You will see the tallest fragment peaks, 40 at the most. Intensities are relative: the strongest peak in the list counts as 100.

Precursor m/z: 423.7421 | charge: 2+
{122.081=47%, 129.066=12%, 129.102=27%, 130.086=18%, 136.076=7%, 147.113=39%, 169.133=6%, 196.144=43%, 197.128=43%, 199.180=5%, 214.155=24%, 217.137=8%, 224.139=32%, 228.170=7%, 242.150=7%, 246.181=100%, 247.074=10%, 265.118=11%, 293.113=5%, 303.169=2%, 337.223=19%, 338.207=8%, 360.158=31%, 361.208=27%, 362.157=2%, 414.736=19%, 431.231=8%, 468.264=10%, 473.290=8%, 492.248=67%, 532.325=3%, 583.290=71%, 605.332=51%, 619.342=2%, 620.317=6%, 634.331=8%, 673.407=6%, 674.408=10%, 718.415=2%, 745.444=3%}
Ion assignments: y1 (147.113), y2 (246.181), y3 (361.208), y4 (492.248), y5 (605.332), y5(2+) (303.169), y6 (718.415), b2 (242.150), y1-18 (129.102), y1-17 (130.086), y2-18 (228.170), b2-18 (224.139), b3-18 (337.223), b3-17 (338.207), b4-18 (468.264), b5-18 (583.290), a2 (214.155), prec-18(2+) (414.736), internal MD (247.074), internal IMD (360.158)
Rank 1: QIIMDVK, 0.99
Modified residues: none
Theoretical neutral mass: 845.4681 Da
Precursor mass error: +1.9 ppm
Precursor neutral mass: 845.470 Da
Stretches of unproven order: none

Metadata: This one is from Spironucleus salmonicida. The study looks at the endocytic system of Giardia lamblia and related metamonads, including clathrin heavy chain (CHC) and light chain across lineages. For Spironucleus salmonicida, HA-tagged CHC interactors were identified by native (non-cross-linked) co-immunoprecipitation, with co-IPs from non-transgenic wild-type parasites as controls. Sample details: extract: native anti-HA co-immunoprecipitation eluate. The proteins underwent trypsin digestion. Instrument used: Orbitrap Fusion Lumos.